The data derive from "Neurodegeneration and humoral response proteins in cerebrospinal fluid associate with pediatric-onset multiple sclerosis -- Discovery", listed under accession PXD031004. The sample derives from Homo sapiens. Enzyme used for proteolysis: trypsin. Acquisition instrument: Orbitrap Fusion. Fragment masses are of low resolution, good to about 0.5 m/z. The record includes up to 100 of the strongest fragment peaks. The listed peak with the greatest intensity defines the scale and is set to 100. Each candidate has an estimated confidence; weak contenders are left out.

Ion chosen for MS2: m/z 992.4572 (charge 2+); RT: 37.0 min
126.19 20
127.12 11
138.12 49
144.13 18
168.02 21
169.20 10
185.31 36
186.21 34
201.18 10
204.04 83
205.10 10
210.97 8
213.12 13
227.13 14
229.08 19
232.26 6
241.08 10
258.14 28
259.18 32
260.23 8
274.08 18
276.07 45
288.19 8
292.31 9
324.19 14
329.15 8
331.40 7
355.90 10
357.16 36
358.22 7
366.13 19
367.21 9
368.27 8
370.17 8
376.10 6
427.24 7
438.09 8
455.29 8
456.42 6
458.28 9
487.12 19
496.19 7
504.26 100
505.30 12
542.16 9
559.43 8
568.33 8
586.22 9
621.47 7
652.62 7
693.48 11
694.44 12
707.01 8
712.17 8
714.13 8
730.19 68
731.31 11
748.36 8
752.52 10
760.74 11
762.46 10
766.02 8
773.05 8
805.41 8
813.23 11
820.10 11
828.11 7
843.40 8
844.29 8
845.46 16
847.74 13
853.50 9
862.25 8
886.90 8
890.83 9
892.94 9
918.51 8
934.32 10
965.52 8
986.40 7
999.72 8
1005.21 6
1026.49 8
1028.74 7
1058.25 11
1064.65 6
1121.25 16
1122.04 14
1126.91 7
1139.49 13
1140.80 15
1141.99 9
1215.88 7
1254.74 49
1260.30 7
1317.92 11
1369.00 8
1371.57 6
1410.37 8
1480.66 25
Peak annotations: {"y2": 276.07, "y4": 504.26, "y6": 730.19, "y7": 843.40, "y10": 1139.49, "b3": 274.08, "b9": 845.46, "b13": 1254.74, "b15": 1480.66, "y2-H2O": 258.14, "y4-NH3": 487.12, "y4 isotope": 505.30, "y6 isotope": 731.31}
Potential peptides:
- SGEATDGARPQALPEPMQE | high
Elemental formula: C81H130N24O32S | Calculated monoisotopic mass: 1982.9004 Da | Error: -0.3 ppm | Cleavages seen: 6 of 18 | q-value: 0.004 | Source protein: Chromogranin-A (CHGA, P10645) | Residues: 142-160 | Species: Homo sapiens